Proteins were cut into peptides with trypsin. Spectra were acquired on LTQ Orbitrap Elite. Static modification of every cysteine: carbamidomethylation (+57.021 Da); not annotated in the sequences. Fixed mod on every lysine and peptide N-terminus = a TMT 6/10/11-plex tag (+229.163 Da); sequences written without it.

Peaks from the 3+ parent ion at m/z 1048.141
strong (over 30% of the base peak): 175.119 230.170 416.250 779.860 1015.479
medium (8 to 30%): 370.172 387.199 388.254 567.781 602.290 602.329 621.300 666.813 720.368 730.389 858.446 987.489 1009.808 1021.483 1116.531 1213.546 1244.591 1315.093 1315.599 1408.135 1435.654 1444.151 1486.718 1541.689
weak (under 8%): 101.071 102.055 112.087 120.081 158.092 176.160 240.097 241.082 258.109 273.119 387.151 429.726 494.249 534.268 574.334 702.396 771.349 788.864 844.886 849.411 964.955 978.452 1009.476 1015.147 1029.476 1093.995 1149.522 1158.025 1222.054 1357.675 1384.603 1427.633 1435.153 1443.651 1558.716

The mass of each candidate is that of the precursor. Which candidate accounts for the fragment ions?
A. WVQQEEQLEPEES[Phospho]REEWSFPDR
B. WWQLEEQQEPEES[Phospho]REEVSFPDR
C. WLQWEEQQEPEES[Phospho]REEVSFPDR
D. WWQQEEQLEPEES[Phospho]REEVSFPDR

Pick D, WWQQEEQLEPEES[Phospho]REEVSFPDR. The b and y ions that match come to 5 for A, 13 for B, 11 for C and 17 for D.

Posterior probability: 0.99
Annotation:
m/z 175.12: y1
m/z 387.20: y3
m/z 534.27: y4
m/z 621.30: y5
m/z 720.37: y6
m/z 849.41: y7
m/z 978.45: y8
m/z 567.78: y9^2+
m/z 416.25: b1
m/z 602.33: b2
m/z 730.39: b3
m/z 858.45: b4
m/z 987.49: b5
m/z 1116.53: b6
m/z 1244.59: b7
m/z 1357.68: b8
m/z 1486.72: b9
m/z 158.09: y1-NH3
m/z 273.12: y2-NH3
m/z 370.17: y3-NH3
m/z 602.29: y10-H3PO4^2+
m/z 666.81: y11-H3PO4^2+
m/z 1558.72: y13-H3PO4
m/z 779.86: y13-H3PO4^2+
m/z 964.96: y16-H3PO4^2+
m/z 1029.48: y17-H3PO4^2+
m/z 1094.00: y18-H3PO4^2+
m/z 1158.03: y19-H3PO4^2+
m/z 1222.05: y20-H3PO4^2+
m/z 1315.09: y21-H3PO4^2+
m/z 1435.65: b21-H3PO4^2+
m/z 388.25: a1
m/z 574.33: a2
m/z 702.40: a3
m/z 1015.48: prec-H3PO4^3+
m/z 240.10: internal QE-H2O
m/z 258.11: internal QE
m/z 387.15: internal QEE
m/z 101.07: imm(Q)
m/z 102.06: imm(E)
m/z 112.09: imm(R-NH3)
m/z 120.08: imm(F)
m/z 230.17: cleaved tag
m/z 1315.60: y21-H3PO4^2+ isotope